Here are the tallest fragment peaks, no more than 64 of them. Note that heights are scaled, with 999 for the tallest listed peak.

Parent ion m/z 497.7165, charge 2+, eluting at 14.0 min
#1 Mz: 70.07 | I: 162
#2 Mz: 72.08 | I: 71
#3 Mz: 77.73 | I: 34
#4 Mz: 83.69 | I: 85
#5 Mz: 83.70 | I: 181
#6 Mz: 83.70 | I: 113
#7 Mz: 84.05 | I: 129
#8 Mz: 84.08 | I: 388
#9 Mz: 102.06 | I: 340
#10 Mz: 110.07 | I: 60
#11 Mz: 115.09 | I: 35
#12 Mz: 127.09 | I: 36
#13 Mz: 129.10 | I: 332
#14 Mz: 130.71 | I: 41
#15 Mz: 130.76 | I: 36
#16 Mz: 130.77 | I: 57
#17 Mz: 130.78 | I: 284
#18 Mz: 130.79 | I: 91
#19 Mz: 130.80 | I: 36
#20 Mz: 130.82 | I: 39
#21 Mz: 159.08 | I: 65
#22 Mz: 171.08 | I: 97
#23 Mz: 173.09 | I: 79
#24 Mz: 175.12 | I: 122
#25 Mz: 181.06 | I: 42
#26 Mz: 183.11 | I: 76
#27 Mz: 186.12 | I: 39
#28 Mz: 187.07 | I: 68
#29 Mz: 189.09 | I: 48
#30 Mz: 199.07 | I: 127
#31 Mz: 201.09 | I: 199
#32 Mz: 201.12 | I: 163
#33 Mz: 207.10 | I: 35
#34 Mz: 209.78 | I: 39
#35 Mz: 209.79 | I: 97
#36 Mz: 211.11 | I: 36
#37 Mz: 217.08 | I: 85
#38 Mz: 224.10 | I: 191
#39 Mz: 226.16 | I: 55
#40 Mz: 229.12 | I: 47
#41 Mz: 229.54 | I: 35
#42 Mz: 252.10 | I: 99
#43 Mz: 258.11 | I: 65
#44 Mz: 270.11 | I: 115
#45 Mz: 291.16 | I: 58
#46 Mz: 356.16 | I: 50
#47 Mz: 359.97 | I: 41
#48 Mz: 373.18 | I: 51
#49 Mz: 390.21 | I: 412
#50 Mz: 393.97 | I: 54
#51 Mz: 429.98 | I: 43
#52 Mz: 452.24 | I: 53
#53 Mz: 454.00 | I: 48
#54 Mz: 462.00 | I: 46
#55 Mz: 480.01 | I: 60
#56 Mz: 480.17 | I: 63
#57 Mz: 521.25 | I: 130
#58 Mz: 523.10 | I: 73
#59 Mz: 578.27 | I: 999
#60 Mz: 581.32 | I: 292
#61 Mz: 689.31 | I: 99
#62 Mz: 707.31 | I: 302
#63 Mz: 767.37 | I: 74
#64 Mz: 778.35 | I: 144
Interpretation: ESAEGMSQR - 99%
Modified residues: none; Mass error: -0.1 ppm; Cleavages seen: 6 of 8; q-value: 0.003; Protein: Zinc finger protein 7 (ZNF7, P17097); Location: 189-197; Taxon: Homo sapiens; Order not shown by the fragments: E1-S2, S7-Q8
Fragment matches: E-H2O immonium = 84.05; a1 = 102.06; y1 = 175.12; a2 = 189.09; b2-H2O = 199.07; b2 = 217.08; internal AEG = 258.11; b3-H2O = 270.11; y3-NH3 = 373.18; y3 = 390.21; y4 = 521.25; y5 = 578.27; y6-H2O = 689.31; y6 = 707.31; y7 = 778.35

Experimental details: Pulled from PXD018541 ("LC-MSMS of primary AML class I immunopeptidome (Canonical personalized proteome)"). The analysed material came from Homo sapiens. Recorded for this sample: material: leukemic blasts; clinical group: acute myeloid leukemia; extract: MHC class I peptides. Protease: none. The experiment used Q Exactive HF as its mass spectrometer.